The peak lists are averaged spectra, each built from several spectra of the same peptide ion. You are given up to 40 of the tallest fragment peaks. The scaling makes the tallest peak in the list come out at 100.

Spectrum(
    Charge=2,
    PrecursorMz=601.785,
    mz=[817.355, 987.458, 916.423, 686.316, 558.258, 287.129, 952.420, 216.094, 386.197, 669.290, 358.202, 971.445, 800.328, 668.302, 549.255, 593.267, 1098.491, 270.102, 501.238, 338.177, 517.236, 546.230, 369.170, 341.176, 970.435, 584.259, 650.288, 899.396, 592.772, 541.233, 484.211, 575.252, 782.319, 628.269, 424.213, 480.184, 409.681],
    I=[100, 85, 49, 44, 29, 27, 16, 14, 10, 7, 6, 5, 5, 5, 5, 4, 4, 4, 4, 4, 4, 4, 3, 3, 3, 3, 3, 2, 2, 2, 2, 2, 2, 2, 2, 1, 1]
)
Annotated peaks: b2+ at 216.094; b3-NH3+ at 270.102; b3+ at 287.129; y2+ at 338.177; a4+ at 358.202; b4-NH3+ at 369.170; b4+ at 386.197; internal-MQGY at 480.184; y3-NH3+ at 484.211; y3+ at 501.238; b5+ at 517.236; y4-NH3+ at 541.233; y4+ at 558.258; prec-H2O++ at 592.772; prec-NH3++ at 593.267; b6-NH3+ at 628.269; y5-NH3+ at 669.290; y5+ at 686.316; y6-NH3+ at 800.328; y6+ at 817.355; y7-NH3+ at 899.396; y7+ at 916.423; y8-NH3+ at 970.435; y8+ at 987.458; y9-NH3+ at 1098.491
Best hit: SQAVMQGYYR
Confidence in the match: very high, 99%
Mods: none; Share of listed intensity explained: 90%; Bonds covered: 7 of 9

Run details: organism=Zea mays. Fragmented using CID.